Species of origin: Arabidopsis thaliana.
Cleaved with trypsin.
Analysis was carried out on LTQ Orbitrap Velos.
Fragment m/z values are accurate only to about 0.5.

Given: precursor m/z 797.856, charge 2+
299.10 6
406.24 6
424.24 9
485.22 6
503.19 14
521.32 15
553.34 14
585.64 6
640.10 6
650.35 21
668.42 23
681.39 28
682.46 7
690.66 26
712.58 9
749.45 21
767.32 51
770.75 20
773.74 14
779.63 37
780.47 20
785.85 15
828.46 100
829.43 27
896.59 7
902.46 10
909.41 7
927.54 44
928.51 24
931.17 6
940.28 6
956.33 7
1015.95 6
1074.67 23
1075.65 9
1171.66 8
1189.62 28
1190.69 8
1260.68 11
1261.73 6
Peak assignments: y(7) = 828.46 | b(6) = 767.32 | y(8) = 927.54 | y(6) = 681.39 | y(10) = 1189.62 | y(7) 13C = 829.43 | y(8) 13C = 928.51 | y(9) = 1074.67 | b(5) = 668.42 | b(6)-H2O = 749.45 | b(5)-H2O = 650.35 | b(4) = 521.32 | b(4)-H2O = 503.19 | y(5) = 553.34 | y(11) = 1260.68 | y(12)²⁺ = 712.58 | y(9) 13C = 1075.65 | y(4) = 424.24 | b(9) or y(10)-H2O = 1171.66 | y(10) 13C = 1190.69 | b(7)-H2O = 896.59 | y(8)-H2O = 909.41 | y(6) 13C = 682.46 | y(11) 13C = 1261.73
Best match: [Acetyl]-EYADFVFQEYGGK
Chance of being right: 0.85
Runners-up: something unlisted - 0.15
Mods: acetylation on the N-terminus | Explained intensity: 72% | Measured neutral mass: 1593.697 Da | Stretches of unproven order: Y10-K13